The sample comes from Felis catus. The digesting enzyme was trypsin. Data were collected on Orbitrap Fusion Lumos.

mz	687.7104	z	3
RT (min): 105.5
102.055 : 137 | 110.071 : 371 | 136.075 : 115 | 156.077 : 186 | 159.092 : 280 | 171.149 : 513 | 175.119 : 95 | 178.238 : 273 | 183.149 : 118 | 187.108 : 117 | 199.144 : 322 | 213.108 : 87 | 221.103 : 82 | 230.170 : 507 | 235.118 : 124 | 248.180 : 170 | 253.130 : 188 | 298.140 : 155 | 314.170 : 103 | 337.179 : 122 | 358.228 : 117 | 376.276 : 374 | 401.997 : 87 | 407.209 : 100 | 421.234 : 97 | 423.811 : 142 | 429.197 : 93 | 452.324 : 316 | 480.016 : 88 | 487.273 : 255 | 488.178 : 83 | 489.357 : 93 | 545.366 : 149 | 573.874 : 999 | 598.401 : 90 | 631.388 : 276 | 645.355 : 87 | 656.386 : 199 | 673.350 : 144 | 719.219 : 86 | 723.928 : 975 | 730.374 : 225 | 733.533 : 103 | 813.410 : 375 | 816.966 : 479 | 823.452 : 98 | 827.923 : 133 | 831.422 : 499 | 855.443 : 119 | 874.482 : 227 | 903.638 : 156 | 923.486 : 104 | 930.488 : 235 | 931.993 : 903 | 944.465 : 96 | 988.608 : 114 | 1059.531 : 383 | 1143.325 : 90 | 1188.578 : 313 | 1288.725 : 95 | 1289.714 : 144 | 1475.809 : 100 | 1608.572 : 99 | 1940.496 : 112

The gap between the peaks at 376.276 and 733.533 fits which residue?
Subtraction gives 357.257, which matches the residue mass of lysine (K) with a TMT 6/10/11-plex tag (357.258).

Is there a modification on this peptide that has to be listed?
Yes - a TMT 6/10/11-plex tag on K13 and a TMT 6/10/11-plex tag on K14.

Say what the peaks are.
376.28 = y1 +K[+229.1629], 733.53 = y2 +K[+229.1629], 423.81 = y3²⁺ +L, 903.64 = y4 +G, 452.32 = y4²⁺, 545.37 = y5²⁺ +W, 573.87 = y6²⁺ +G, 631.39 = y7²⁺ +D, 723.93 = y9²⁺ +AN, 816.97 = y10²⁺ +W, 874.48 = y11²⁺ +D, 931.99 = y12²⁺ +D, 199.14 = b2 +VV, 314.17 = b3 +D, 429.20 = b4 +D, 923.49 = y12-NH3²⁺, 171.15 = a2, 488.18 = int DDWA, 159.09 = Imm-W, 230.17 = cleaved tag

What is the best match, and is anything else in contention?
1. VVDDWANDGWGLK[+229.1629]K[+229.1629] 0.99

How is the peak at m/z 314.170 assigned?
m/z 314.170 is due to b3, that is, the first 3 residues (VVD), charge 1+.

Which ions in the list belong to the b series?
b2, b3 and b4.